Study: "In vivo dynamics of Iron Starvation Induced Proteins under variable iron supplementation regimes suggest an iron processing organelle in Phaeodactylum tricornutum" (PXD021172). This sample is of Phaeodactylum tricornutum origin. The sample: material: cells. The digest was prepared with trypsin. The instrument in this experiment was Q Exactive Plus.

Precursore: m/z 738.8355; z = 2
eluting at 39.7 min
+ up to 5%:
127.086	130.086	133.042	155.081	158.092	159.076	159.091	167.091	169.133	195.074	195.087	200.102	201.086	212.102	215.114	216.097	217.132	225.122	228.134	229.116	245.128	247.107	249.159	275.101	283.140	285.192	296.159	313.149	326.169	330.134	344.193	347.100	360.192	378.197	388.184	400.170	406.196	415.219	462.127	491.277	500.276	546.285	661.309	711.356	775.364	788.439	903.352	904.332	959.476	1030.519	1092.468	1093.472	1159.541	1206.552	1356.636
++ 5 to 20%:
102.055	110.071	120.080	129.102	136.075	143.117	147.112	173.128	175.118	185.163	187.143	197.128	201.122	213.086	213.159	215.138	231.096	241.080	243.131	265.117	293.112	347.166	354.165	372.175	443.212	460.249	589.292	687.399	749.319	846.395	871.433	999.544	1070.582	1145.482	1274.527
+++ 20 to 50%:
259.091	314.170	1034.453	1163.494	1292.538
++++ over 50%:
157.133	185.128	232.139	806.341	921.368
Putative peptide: AIEEIDGC(cam)ELDGR
Assignment confidence: 99%
Modifications: carbamidomethylation on C8 | Formula: C59H97N17O25S | Share of listed intensity explained: 68% | Source protein: RRM domain-containing protein (PTTT1_LOCUS53764, A0A8J9XDB1) | Position in protein: 55-67 | Order not shown by the fragments: A1-I2
What each peak is: {"175.118": "y1", "232.139": "y2", "347.166": "y3", "460.249": "y4", "589.292": "y5", "749.319": "y6", "806.341": "y7", "921.368": "y8", "1034.453": "y9", "1163.494": "y10", "1292.538": "y11", "185.128": "b2", "314.170": "b3", "443.212": "b4", "158.092": "y1-NH3", "215.114": "y2-NH3", "903.352": "y8-H2O", "1145.482": "y10-H2O", "1274.527": "y11-H2O", "296.159": "b3-H2O", "157.133": "a2", "415.219": "a4", "201.122": "internal-ID-CO", "215.138": "internal-IE-CO", "225.122": "internal-IE-H2O", "229.116": "internal-ID", "231.096": "internal-EE-CO", "241.080": "internal-EE-H2O", "243.131": "internal-IE", "259.091": "internal-EE", "347.100": "internal-GC(cam)E", "354.165": "internal-IEE-H2O", "372.175": "internal-IEE", "462.127": "internal-DGC(cam)E", "102.055": "Imm-E", "133.042": "Imm-C(cam)"}